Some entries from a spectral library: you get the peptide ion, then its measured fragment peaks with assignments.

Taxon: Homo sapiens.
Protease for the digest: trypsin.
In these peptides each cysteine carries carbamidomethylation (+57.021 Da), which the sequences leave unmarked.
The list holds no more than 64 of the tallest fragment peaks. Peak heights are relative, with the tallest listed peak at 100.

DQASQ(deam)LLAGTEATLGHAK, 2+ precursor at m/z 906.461
Masse 1055.547, Int. 100 [y11]; Masse 1811.985, Int. 92; Masse 984.508, Int. 73 [y10]; Masse 1168.633, Int. 63 [y12]; Masse 244.093, Int. 31 [b2]; Masse 1282.704, Int. 19; Masse 315.129, Int. 18 [b3]; Masse 513.197, Int. 17 [b5-H2O]; Masse 412.232, Int. 17 [y4]; Masse 1193.651, Int. 17;
Masse 927.489, Int. 17 [y9]; Masse 1281.719, Int. 16 [y13]; Masse 1497.798, Int. 16 [y15]; Masse 644.283, Int. 14 [b6]; Masse 1037.544, Int. 14 [y11-H2O]; Masse 326.234, Int. 12; Masse 628.346, Int. 11; Masse 175.120, Int. 11; Masse 355.210, Int. 10 [y3]; Masse 626.265, Int. 10;
Masse 1410.764, Int. 10 [y14]; Masse 697.395, Int. 10 [y7]; Masse 147.114, Int. 9 [y1]; Masse 120.081, Int. 9; Masse 1095.585, Int. 9; Masse 136.077, Int. 9; Masse 129.103, Int. 9 [y1-H2O]; Masse 1569.812, Int. 9; Masse 986.520, Int. 9; Masse 531.206, Int. 8 [b5];
Masse 832.449, Int. 8; Masse 133.061, Int. 8; Masse 966.499, Int. 7 [y10-H2O]; Masse 1170.627, Int. 7; Masse 217.083, Int. 7 [internal SQ(deam)]; Masse 143.119, Int. 7; Masse 833.944, Int. 7; Masse 753.393, Int. 7; Masse 757.383, Int. 7 [b7]; Masse 838.411, Int. 6;
Masse 826.451, Int. 6 [y8]; Masse 525.317, Int. 6 [y5]; Masse 625.335, Int. 6; Masse 897.471, Int. 6 [parent-H2O 2+]; Masse 401.205, Int. 6 [internal ASQ(deam)L]; Masse 308.223, Int. 5; Masse 155.082, Int. 5; Masse 384.151, Int. 5 [b4-H2O]; Masse 1568.827, Int. 5 [y16]; Masse 897.986, Int. 5;
Masse 330.168, Int. 5 [internal SQ(deam)L]; Masse 739.374, Int. 5 [b7-H2O]; Masse 753.068, Int. 5; Masse 792.401, Int. 5; Masse 1325.622, Int. 5; Masse 763.432, Int. 5; Masse 201.124, Int. 5 [y2-NH3]; Masse 626.377, Int. 5; Masse 919.496, Int. 5; Masse 777.395, Int. 5;
Masse 645.299, Int. 5; Masse 218.149, Int. 4 [y2]; Masse 791.410, Int. 4; Masse 814.912, Int. 4
Match probability: 0.99

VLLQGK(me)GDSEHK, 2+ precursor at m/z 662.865
Masse 1324.723, Int. 100 [parent]; Masse 1112.571, Int. 27 [y10]; Masse 1041.559, Int. 24 [b10]; Masse 1306.713, Int. 16; Masse 213.160, Int. 16 [b2]; Masse 1196.628, Int. 16; Masse 871.426, Int. 14 [y8]; Masse 185.165, Int. 13 [a2]; Masse 284.172, Int. 10 [y2]; Masse 1225.653, Int. 10 [y11];
Masse 500.245, Int. 9 [y4]; Masse 825.486, Int. 8 [b8]; Masse 982.464, Int. 7 [y9-NH3]; Masse 1178.613, Int. 7 [b11]; Masse 1094.560, Int. 6 [y10-H2O]; Masse 147.113, Int. 6 [y1]; Masse 129.102, Int. 6 [y1-H2O]; Masse 999.482, Int. 6 [y9]; Masse 984.478, Int. 5; Masse 1150.620, Int. 5 [a11];
Masse 266.162, Int. 4 [y2-H2O]; Masse 829.408, Int. 4; Masse 1023.541, Int. 4 [b10-H2O]; Masse 672.296, Int. 4 [y6]; Masse 156.077, Int. 4; Masse 966.464, Int. 4; Masse 130.086, Int. 4 [y1-NH3]; Masse 1178.623, Int. 4; Masse 1075.532, Int. 3; Masse 644.374, Int. 3;
Masse 1013.559, Int. 3 [a10]; Masse 853.407, Int. 3; Masse 1150.631, Int. 3; Masse 436.207, Int. 2; Masse 1207.639, Int. 2 [y11-H2O]; Masse 242.151, Int. 2 [internal LQ]; Masse 175.119, Int. 2; Masse 326.244, Int. 2 [b3]; Masse 549.284, Int. 2; Masse 981.477, Int. 2 [y9-H2O];
Masse 251.150, Int. 2; Masse 162.022, Int. 2; Masse 946.497, Int. 2; Masse 491.243, Int. 2 [y9-H2O 2+]; Masse 831.465, Int. 2; Masse 588.263, Int. 2; Masse 814.402, Int. 2 [y7]; Masse 912.517, Int. 2 [b9]; Masse 743.334, Int. 2; Masse 223.155, Int. 2;
Masse 482.236, Int. 2 [y4-H2O]; Masse 942.484, Int. 1; Masse 434.259, Int. 1; Masse 645.344, Int. 1; Masse 716.324, Int. 1; Masse 938.472, Int. 1; Masse 725.324, Int. 1; Masse 644.856, Int. 1; Masse 325.053, Int. 1; Masse 343.270, Int. 1;
Masse 136.075, Int. 1; Masse 598.360, Int. 1; Masse 699.296, Int. 1
Match probability: 0.90

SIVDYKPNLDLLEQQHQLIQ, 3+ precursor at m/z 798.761
Masse 147.076, Int. 100 [y1]; Masse 173.129, Int. 87 [a2]; Masse 130.050, Int. 70 [y1-NH3]; Masse 2022.035, Int. 45 [b17]; Masse 201.124, Int. 41 [b2]; Masse 129.102, Int. 34; Masse 1429.743, Int. 31; Masse 1316.660, Int. 26; Masse 260.161, Int. 25 [y2]; Masse 877.458, Int. 23 [y7-NH3];
Masse 1821.912, Int. 23; Masse 1068.062, Int. 19 [b18 2+]; Masse 415.221, Int. 16 [b4]; Masse 1910.999, Int. 16; Masse 1145.593, Int. 16 [b10]; Masse 1258.658, Int. 15 [b11]; Masse 1059.535, Int. 14 [b18-NH3 2+]; Masse 764.372, Int. 14; Masse 136.076, Int. 12 [immonium Y]; Masse 945.469, Int. 12;
Masse 947.491, Int. 12 [b16 2+]; Masse 2107.110, Int. 12; Masse 292.165, Int. 11 [internal YK]; Masse 120.080, Int. 11; Masse 1934.997, Int. 10; Masse 990.536, Int. 9 [y16 2+]; Masse 731.376, Int. 9; Masse 266.124, Int. 9 [internal QH]; Masse 578.284, Int. 8 [b5]; Masse 1693.870, Int. 8;
Masse 1543.817, Int. 8; Masse 1146.570, Int. 8; Masse 749.400, Int. 8 [y6-NH3]; Masse 1688.895, Int. 8 [y14]; Masse 959.488, Int. 8; Masse 1205.615, Int. 8; Masse 1542.833, Int. 8; Masse 638.369, Int. 7 [y5]; Masse 243.134, Int. 7 [y2-NH3]; Masse 923.499, Int. 7;
Masse 1835.939, Int. 6; Masse 550.290, Int. 6 [a5]; Masse 1444.744, Int. 6; Masse 1401.755, Int. 6; Masse 506.263, Int. 6 [internal VDYK]; Masse 600.337, Int. 6; Masse 651.289, Int. 6; Masse 998.019, Int. 5; Masse 1030.559, Int. 5 [b9]; Masse 635.316, Int. 5;
Masse 440.214, Int. 5 [internal PNLD]; Masse 997.502, Int. 5; Masse 846.400, Int. 5; Masse 212.104, Int. 5 [internal PN]; Masse 861.454, Int. 5; Masse 1051.545, Int. 5; Masse 1023.521, Int. 5 [y8]; Masse 1188.598, Int. 5; Masse 560.272, Int. 5 [b5-H2O]; Masse 378.166, Int. 4 [internal VDY];
Masse 856.432, Int. 4; Masse 215.104, Int. 4 [internal VD]; Masse 300.193, Int. 4 [b3]; Masse 325.188, Int. 4 [internal PNL]
Match probability: 0.99

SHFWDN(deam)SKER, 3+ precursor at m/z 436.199
Masse 418.262, Int. 100; Masse 519.289, Int. 39 [y4]; Masse 225.098, Int. 24 [b2]; Masse 129.102, Int. 19; Masse 304.162, Int. 16 [y2]; Masse 749.343, Int. 15 [y6]; Masse 120.081, Int. 15 [immonium F]; Masse 175.119, Int. 13 [y1]; Masse 634.316, Int. 12 [y5]; Masse 372.166, Int. 12 [b3];
Masse 175.087, Int. 8; Masse 322.185, Int. 7; Masse 728.445, Int. 7; Masse 136.076, Int. 7; Masse 306.161, Int. 7; Masse 700.359, Int. 6; Masse 147.113, Int. 6; Masse 432.257, Int. 6 [y3]; Masse 317.661, Int. 6 [y5 2+]; Masse 687.382, Int. 6;
Masse 935.410, Int. 5; Masse 688.372, Int. 5; Masse 197.103, Int. 5 [a2]; Masse 130.066, Int. 5; Masse 400.251, Int. 5; Masse 157.134, Int. 5; Masse 285.137, Int. 4; Masse 208.072, Int. 4; Masse 159.092, Int. 4 [immonium W]; Masse 1082.493, Int. 4 [y8];
Masse 143.082, Int. 4; Masse 129.066, Int. 4; Masse 132.081, Int. 4; Masse 130.086, Int. 4; Masse 251.068, Int. 3; Masse 556.304, Int. 3; Masse 199.181, Int. 3; Masse 195.088, Int. 3; Masse 159.077, Int. 3; Masse 334.156, Int. 3;
Masse 616.337, Int. 3; Masse 143.118, Int. 3; Masse 173.129, Int. 3; Masse 265.630, Int. 3; Masse 251.200, Int. 3; Masse 255.109, Int. 3; Masse 166.062, Int. 3; Masse 171.149, Int. 3; Masse 152.082, Int. 3; Masse 574.320, Int. 3;
Masse 758.384, Int. 3; Masse 157.097, Int. 3; Masse 459.705, Int. 2 [y7-NH3 2+]; Masse 513.354, Int. 2; Masse 645.285, Int. 2; Masse 185.129, Int. 2; Masse 201.124, Int. 2; Masse 168.068, Int. 2; Masse 468.213, Int. 2 [y7 2+]; Masse 709.385, Int. 2;
Masse 225.125, Int. 2; Masse 626.270, Int. 2; Masse 716.396, Int. 2; Masse 417.254, Int. 2
Match probability: 0.99

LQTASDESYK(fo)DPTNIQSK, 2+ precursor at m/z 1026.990
Masse 787.431, Int. 100 [y7]; Masse 725.357, Int. 66; Masse 1185.515, Int. 40; Masse 127.087, Int. 36; Masse 242.150, Int. 33 [b2]; Masse 902.456, Int. 29 [y8]; Masse 155.082, Int. 27 [internal TA-H2O]; Masse 1184.534, Int. 25; Masse 1811.835, Int. 25 [y16]; Masse 1658.697, Int. 21;
Masse 1899.819, Int. 21; Masse 2127.940, Int. 21; Masse 1012.470, Int. 20; Masse 1221.602, Int. 19 [y10]; Masse 1308.634, Int. 19 [y11]; Masse 1640.755, Int. 18 [y14 M+1]; Masse 343.196, Int. 18 [b3]; Masse 362.202, Int. 17 [y3]; Masse 884.434, Int. 16 [y8-H2O]; Masse 1058.547, Int. 16 [y9];
Masse 883.408, Int. 15; Masse 131.118, Int. 14; Masse 727.343, Int. 13; Masse 256.129, Int. 12; Masse 1639.740, Int. 12 [y14]; Masse 136.076, Int. 12 [immonium Y]; Masse 234.145, Int. 11 [y2]; Masse 1711.799, Int. 11; Masse 145.098, Int. 11 [internal TA-CO]; Masse 1059.532, Int. 11;
Masse 945.450, Int. 10; Masse 1127.495, Int. 10; Masse 396.190, Int. 10; Masse 325.187, Int. 10 [b3-H2O]; Masse 238.119, Int. 9; Masse 225.124, Int. 9 [b2-NH3]; Masse 475.286, Int. 9 [y4]; Masse 1552.700, Int. 9 [y13]; Masse 829.861, Int. 9; Masse 492.260, Int. 9;
Masse 555.290, Int. 8; Masse 888.419, Int. 8; Masse 1457.661, Int. 8; Masse 589.330, Int. 8 [y5]; Masse 1437.679, Int. 7 [y12]; Masse 983.455, Int. 7; Masse 345.179, Int. 7 [y3-NH3]; Masse 1300.986, Int. 7; Masse 1641.729, Int. 7; Masse 1228.550, Int. 7;
Masse 129.103, Int. 7 [y1-H2O]; Masse 1328.612, Int. 7; Masse 385.170, Int. 6; Masse 998.939, Int. 6; Masse 1171.545, Int. 6; Masse 127.039, Int. 6; Masse 173.093, Int. 6 [internal TA]; Masse 231.097, Int. 6; Masse 175.119, Int. 6; Masse 826.384, Int. 6;
Masse 612.312, Int. 6; Masse 1250.471, Int. 5; Masse 1710.740, Int. 5; Masse 375.150, Int. 5 [internal TASD]
Match probability: 0.90